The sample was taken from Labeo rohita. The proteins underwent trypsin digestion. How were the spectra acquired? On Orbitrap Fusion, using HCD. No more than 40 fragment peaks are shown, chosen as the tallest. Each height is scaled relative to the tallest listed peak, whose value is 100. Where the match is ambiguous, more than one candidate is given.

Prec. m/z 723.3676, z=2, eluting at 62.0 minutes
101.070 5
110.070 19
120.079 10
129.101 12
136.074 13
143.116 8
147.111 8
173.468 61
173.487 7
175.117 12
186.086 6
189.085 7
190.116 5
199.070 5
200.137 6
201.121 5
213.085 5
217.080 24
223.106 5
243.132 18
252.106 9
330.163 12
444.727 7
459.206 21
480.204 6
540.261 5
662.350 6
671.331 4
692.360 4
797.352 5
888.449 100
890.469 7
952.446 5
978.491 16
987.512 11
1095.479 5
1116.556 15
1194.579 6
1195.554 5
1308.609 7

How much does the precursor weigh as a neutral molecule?
With 1.00728 as the proton mass, (m/z − 1.00728) × 2 = 1444.721 Da.

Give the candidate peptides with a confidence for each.
SEIEVPEAYGPVR (confident)

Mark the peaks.
- immonium Y, 136.074
- y1, 175.117
- a2, 189.085
- b2-H2O, 199.070
- b2, 217.080
- int(EI), 243.132
- b3, 330.163
- y8++, 444.727
- b4, 459.206
- b5-H2O, 540.261
- y6, 662.350
- y12-NH3++, 671.331
- y8, 888.449
- y9, 987.512
- y10, 1116.556

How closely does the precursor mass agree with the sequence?
Computed m/z 723.3672, giving +0.6 ppm error.

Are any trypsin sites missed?
Missed cleavages: none.